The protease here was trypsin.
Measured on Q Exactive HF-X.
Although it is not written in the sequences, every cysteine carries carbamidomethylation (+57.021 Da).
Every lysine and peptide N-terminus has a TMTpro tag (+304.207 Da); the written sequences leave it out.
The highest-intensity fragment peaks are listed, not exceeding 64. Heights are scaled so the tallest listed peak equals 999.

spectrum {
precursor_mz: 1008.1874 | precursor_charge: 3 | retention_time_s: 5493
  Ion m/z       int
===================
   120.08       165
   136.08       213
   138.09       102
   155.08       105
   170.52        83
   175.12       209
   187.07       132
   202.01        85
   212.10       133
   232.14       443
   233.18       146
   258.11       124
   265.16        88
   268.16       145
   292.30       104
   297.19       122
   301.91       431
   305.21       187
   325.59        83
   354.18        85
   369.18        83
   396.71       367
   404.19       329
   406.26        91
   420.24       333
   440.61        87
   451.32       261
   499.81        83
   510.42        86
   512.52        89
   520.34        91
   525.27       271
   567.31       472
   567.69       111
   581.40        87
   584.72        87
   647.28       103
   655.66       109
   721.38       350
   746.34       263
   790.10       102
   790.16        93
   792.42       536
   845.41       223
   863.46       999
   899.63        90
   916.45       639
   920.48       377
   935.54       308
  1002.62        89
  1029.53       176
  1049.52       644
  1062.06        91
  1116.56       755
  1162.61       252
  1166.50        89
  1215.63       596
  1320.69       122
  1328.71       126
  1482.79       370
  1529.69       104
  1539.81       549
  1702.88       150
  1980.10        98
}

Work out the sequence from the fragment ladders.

The 3+ precursor ion, m/z 1008.1874, has neutral mass 3021.540 Da.

Take water plus a proton (19.018) as the start and read the y series from the C-terminus:
y1 175.12: +156.10 = R
y2 232.14: +57.02 = G
y4 404.19: +172.05 = a mass that would fit D + G
y6 647.28: +243.09 = a mass that would fit D + Q, or E + N, or G + W
y7 746.34: +99.06 = V
y8 845.41: +99.07 = V
y9 916.45: +71.04 = A
y10 1029.53: +113.08 = L/I
y11 1116.56: +87.03 = S
y12 1215.63: +99.07 = V
y13 1328.71: +113.08 = L/I
y15 1482.79: +154.08 = a mass that would fit G + P
y16 1539.81: +57.02 = G
y17 1702.88: +163.07 = Y
Last y ion to MH+: 1319.67 = a stretch of undetermined residues

b ladder (N-terminus first), start = proton (1.007):
b1 420.24: +419.23 = D with the terminal +304.21
b2 567.31: +147.07 = F
b4 721.38: +154.07 = a mass that would fit G + P
b5 792.42: +71.04 = A
b6 863.46: +71.04 = A
b7 920.48: +57.02 = G
b8 1049.52: +129.04 = E
b9 1162.61: +113.09 = L/I
b11 1320.69: +158.08 = a mass that would fit A + S, or G + T

Reading, N- to C-terminus: DF(154.07 Da)AAGEL(158.08 Da)YG(154.08 Da)LVSLAVV(243.09 Da)(172.05 Da)GR (unresolved stretches are given as masses). I and L are not distinguished.

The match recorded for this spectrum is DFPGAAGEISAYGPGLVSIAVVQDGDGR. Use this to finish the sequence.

PG weighs 154.074, for the gap of 154.07.
SA weighs 158.069, for the gap of 158.08.
PG weighs 154.074, for the gap of 154.08.
QD weighs 243.086, for the gap of 243.09.
GD weighs 172.048, for the gap of 172.05.
The peptide's calculated mass is 3021.537 Da.

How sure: confident
Identified fragments:
863.46	b6
1116.56	y11
1049.52	b8
916.45	y9
1215.63	y12
1539.81	y16
792.42	b5
567.31	b2
232.14	y2
920.48	b7
1482.79	y15
721.38	b4
420.24	b1
404.19	y4
746.34	y7
1162.61	b9
845.41	y8
136.08	Y immonium
175.12	y1
305.21	cleaved tag
1029.53	y10
120.08	F immonium
1702.88	y17
268.16	int. PGL
212.10	int. GPG
187.07	int. GE
1328.71	y13
258.11	int. AGE
1320.69	b11
155.08	int. PG
647.28	y6
354.18	int. PGAAG